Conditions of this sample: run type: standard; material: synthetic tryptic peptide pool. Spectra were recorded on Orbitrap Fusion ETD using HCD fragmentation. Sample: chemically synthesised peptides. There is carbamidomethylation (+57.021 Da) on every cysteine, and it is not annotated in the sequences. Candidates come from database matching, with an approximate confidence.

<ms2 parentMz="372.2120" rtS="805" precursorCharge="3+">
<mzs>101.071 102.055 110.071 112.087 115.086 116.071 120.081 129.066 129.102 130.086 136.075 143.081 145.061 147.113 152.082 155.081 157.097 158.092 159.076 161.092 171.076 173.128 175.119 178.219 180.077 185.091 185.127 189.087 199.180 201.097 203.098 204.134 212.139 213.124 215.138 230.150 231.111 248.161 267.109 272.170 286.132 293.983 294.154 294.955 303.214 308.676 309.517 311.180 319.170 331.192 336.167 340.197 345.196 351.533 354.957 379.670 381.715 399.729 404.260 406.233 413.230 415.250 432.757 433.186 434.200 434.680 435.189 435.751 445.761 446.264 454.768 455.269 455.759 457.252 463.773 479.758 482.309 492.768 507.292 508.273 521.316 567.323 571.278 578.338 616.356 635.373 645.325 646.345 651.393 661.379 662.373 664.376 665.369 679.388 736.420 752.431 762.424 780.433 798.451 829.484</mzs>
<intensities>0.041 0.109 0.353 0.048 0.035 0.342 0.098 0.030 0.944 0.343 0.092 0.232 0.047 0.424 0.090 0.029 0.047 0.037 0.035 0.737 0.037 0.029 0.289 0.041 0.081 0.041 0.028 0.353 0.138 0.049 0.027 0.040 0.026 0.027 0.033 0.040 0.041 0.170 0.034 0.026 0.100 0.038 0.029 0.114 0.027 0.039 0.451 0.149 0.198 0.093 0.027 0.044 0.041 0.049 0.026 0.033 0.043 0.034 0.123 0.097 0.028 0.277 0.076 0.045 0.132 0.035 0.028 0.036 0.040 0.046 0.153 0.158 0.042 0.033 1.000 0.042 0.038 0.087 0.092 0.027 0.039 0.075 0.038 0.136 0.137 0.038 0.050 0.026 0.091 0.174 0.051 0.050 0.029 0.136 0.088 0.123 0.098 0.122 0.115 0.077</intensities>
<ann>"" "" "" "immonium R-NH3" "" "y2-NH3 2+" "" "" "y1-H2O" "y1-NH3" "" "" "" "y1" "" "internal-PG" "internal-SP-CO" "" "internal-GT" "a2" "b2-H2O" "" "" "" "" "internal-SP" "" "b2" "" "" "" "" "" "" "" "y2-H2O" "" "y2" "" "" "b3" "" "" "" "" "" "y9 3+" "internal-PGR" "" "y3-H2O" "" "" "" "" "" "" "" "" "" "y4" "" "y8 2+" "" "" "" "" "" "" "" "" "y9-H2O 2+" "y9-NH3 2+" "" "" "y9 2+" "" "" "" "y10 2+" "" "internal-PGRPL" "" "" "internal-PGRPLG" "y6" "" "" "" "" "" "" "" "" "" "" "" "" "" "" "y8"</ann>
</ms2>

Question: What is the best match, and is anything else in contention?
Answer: TSPGRPLGTTK - near certain, 99%